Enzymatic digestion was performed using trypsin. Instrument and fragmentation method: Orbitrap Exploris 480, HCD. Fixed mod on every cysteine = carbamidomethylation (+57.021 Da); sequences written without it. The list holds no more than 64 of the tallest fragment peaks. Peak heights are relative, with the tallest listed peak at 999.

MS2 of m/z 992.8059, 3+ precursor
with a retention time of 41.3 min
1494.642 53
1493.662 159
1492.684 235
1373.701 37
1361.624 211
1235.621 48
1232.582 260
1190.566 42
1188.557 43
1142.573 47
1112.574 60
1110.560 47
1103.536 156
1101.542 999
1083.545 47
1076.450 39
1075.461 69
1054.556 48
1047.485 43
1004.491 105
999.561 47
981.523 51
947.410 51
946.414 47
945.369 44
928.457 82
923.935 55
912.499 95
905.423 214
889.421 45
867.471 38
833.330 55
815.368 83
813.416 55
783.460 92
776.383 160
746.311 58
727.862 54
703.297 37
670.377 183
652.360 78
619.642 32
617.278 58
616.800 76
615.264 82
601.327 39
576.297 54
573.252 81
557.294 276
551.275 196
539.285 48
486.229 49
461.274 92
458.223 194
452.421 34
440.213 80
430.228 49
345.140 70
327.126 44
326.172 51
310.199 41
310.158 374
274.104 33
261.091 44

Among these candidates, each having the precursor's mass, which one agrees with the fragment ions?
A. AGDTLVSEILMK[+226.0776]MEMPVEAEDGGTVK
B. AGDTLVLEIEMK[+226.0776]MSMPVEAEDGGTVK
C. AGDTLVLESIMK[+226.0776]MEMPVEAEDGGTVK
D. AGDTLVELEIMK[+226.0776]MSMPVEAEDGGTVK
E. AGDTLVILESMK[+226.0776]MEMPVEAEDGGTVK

The answer is E, AGDTLVILESMK[+226.0776]MEMPVEAEDGGTVK.

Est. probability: 0.90
Matched peaks: {"int. ME": 261.091, "int. GDT": 274.104, "int. PVE": 326.172, "b4-H2O": 327.126, "b4": 345.140, "a5": 430.228, "b5-H2O": 440.213, "b5": 458.223, "y5": 461.274, "b6-H2O": 539.285, "y11++": 551.275, "b6": 557.294, "int. SMK[+226.0776]": 573.252, "y6": 576.297, "int. K[+226.0776]ME": 615.264, "y12++": 616.800, "b7-H2O": 652.360, "b7": 670.377, "y8": 776.383, "b8": 783.460, "y9": 905.423, "b9": 912.499, "y15++": 923.935, "b10-H2O": 981.523, "y10": 1004.491, "y11-H2O": 1083.545, "y11": 1101.542, "b11-H2O": 1112.574, "y12": 1232.582, "y13": 1361.624, "y14": 1492.684}